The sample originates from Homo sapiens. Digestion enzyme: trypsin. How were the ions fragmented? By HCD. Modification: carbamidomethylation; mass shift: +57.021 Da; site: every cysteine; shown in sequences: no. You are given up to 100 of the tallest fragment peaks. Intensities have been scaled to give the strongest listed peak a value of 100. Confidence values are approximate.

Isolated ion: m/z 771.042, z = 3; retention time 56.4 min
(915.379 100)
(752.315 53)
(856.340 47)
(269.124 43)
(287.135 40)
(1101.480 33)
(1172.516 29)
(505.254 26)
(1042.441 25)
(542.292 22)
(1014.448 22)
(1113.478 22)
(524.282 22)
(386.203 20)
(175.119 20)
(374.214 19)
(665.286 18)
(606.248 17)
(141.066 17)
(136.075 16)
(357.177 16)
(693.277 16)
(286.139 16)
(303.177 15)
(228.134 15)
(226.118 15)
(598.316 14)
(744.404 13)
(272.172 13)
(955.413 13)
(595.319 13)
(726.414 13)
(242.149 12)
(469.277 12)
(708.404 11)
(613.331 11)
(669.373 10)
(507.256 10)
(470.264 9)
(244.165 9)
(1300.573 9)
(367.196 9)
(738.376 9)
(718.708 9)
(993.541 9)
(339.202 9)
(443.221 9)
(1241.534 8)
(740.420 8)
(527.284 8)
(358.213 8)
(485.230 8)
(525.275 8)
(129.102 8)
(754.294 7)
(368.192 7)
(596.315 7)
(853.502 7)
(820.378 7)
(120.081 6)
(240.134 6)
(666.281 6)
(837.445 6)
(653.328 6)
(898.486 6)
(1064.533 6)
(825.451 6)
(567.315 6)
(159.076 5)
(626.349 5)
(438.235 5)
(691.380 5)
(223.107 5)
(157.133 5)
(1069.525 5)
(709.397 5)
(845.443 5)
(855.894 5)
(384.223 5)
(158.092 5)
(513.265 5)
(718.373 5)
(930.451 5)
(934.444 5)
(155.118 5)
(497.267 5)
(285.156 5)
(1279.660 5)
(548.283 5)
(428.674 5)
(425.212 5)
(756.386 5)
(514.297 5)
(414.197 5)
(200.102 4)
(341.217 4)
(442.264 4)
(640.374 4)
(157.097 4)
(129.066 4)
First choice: GTQVGVALGDLQASVYSCMAQR (0.99)
Modifications: only the fixed ones; Monoisotopic mass: 2310.1097 Da; Bond coverage: 18 of 21; Species: Homo sapiens; Observed mass: 2310.104 Da
Explained peaks: y1 (175.119), y2 (303.177), y3 (374.214), y4 (505.254), y5 (665.286), y6 (752.315), y7 (915.379), y8 (1014.448), y9 (1101.480), y10 (1172.516), y11 (1300.573), b2 (159.076), b3 (287.135), b4 (386.203), b5 (443.221), b6 (542.292), b7 (613.331), b8 (726.414), y1-NH3 (158.092), b2-H2O (141.066), b3-H2O (269.124), b4-H2O (368.192), b5-H2O (425.212), b6-H2O (524.282), b7-H2O (595.319), b8-H2O (708.404), b11-H2O (993.541), b14-H2O (1279.660), a6 (514.297), internal VG-CO (129.102), internal VG (157.097), internal QA (200.102), internal QV (228.134), internal LQ (242.149), internal QVG (285.156), internal LGD (286.139), internal GVAL (341.217), internal DLQ (357.177), internal QVGV (384.223), internal GDLQ (414.197), Y immonium (136.075)